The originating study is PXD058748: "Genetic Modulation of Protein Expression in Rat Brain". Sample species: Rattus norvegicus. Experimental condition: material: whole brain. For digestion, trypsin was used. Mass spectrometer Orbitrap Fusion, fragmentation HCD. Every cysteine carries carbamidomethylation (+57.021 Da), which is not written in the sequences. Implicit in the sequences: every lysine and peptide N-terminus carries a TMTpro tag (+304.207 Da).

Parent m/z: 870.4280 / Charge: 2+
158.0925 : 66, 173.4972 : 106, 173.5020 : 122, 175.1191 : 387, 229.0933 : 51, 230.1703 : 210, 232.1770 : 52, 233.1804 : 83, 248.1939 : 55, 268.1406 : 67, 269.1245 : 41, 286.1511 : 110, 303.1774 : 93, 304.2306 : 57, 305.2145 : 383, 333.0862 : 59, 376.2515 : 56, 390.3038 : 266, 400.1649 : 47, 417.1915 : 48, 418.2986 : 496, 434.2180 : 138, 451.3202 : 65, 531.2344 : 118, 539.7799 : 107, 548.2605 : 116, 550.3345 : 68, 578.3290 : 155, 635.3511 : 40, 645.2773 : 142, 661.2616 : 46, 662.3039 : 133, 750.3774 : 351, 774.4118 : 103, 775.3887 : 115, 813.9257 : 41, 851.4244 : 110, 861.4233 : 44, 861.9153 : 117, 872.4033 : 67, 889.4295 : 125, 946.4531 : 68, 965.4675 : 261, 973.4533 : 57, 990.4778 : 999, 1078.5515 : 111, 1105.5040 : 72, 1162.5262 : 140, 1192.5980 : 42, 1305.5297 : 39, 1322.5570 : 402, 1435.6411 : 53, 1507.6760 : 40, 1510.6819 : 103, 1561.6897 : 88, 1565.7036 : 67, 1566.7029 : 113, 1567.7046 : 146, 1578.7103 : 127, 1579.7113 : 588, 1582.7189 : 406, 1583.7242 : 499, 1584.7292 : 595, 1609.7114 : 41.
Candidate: LCGDTNLNNMQR, confident
Modified residues: only the fixed ones
Chemical formula: C63[13C]7H119N21[15N]2O24S2
Mass error: -0.0 ppm
Matched intensity: 59%
Bond coverage: 11 of 11
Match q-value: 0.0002
Order not fixed by the main ion series: none
Fragment assignments:
158.0925 → y1-NH3
175.1191 → y1
229.0933 → NN internal
286.1511 → y2-NH3
303.1774 → y2
305.2145 → cleaved tag
333.0862 → CGD internal
390.3038 → a1
417.1915 → y3-NH3
418.2986 → b1
434.2180 → y3
531.2344 → y4-NH3
548.2605 → y4
550.3345 → a2
578.3290 → b2
635.3511 → b3
645.2773 → y5-NH3
662.3039 → y5
750.3774 → b4
775.3887 → y6
851.4244 → b5
861.4233 → prec-H2O++
861.9153 → prec-NH3++
872.4033 → y7-NH3
889.4295 → y7
965.4675 → b6
973.4533 → y8-NH3
990.4778 → y8
1078.5515 → b7
1105.5040 → y9
1162.5262 → y10
1192.5980 → b8
1305.5297 → y11-NH3
1322.5570 → y11